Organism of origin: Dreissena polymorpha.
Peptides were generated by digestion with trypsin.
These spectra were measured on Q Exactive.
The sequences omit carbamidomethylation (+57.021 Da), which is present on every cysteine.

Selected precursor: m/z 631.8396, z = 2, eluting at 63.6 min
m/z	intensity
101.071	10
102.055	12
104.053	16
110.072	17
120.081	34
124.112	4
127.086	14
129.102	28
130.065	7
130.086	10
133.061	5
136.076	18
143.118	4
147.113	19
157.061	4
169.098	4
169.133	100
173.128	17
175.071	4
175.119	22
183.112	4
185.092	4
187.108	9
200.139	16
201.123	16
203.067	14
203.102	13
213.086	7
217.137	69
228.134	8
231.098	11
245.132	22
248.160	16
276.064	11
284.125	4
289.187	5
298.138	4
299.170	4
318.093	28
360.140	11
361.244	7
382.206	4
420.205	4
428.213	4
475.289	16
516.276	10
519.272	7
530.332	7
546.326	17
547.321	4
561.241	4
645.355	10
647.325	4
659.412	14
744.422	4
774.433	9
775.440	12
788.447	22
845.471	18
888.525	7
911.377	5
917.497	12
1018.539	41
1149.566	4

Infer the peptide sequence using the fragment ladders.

Neutral mass 1261.665 Da (precursor m/z 631.8396, 2+).

The y series is read from the C-terminus and starts from water plus a proton (19.018):
y1 147.113: +128.095 = K
y2 248.160: +101.047 = T
y3 361.244: +113.084 = L/I
y4 475.289: +114.045 = N
y5 546.326: +71.037 = A
y6 659.412: +113.086 = L/I
y7 788.447: +129.035 = E
y8 917.497: +129.050 = E
y9 1018.539: +101.042 = T
y10 1149.566: +131.027 = M
Final y -> MH+: 113.11 = L/I

The matching peptide is LMTEELANLTK; 1261.659 Da is its calculated mass. Telling L from I takes more than these masses.

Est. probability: 0.99
Annotation:
mz,ion
102.055,imm(E)
104.053,imm(M)
129.102,y1-H2O
130.086,y1-NH3
147.113,y1
217.137,a2
245.132,b2
248.160,y2
299.170,LAN internal
360.140,TEE internal
361.244,y3
428.213,ELAN internal
475.289,y4
546.326,y5
659.412,y6
788.447,y7
917.497,y8
1018.539,y9
1149.566,y10